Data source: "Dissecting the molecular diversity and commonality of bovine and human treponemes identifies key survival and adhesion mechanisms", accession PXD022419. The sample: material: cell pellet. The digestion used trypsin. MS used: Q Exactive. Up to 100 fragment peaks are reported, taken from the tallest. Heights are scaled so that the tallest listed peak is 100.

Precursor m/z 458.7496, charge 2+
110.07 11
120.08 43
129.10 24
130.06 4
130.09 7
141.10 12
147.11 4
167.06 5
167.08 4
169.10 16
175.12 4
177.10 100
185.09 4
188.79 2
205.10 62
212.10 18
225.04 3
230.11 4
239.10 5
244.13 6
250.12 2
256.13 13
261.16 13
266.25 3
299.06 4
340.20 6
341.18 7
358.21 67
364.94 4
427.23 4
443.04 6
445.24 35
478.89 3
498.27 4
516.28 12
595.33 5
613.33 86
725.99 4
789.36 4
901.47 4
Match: GFVPASPNK [99%]
Mass error: +3.5 ppm | Matched intensity: 89% | Backbone bonds with an ion: 7 of 8 | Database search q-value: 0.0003 | Observed mass: 915.485 Da
Fragment ions: {"imm(F)": 120.08, "y1-H2O+": 129.10, "y1-NH3+": 130.09, "PA-CO internal": 141.10, "y1+": 147.11, "SP-H2O internal": 167.08, "PA internal": 169.10, "a2+": 177.10, "SP internal": 185.09, "b2+": 205.10, "PN internal": 212.10, "y2-NH3+": 244.13, "PAS internal": 256.13, "y2+": 261.16, "y3-H2O+": 340.20, "y3-NH3+": 341.18, "y3+": 358.21, "y4-H2O+": 427.23, "y4+": 445.24, "y5-H2O+": 498.27, "y5+": 516.28, "y6-H2O+": 595.33, "y6+": 613.33}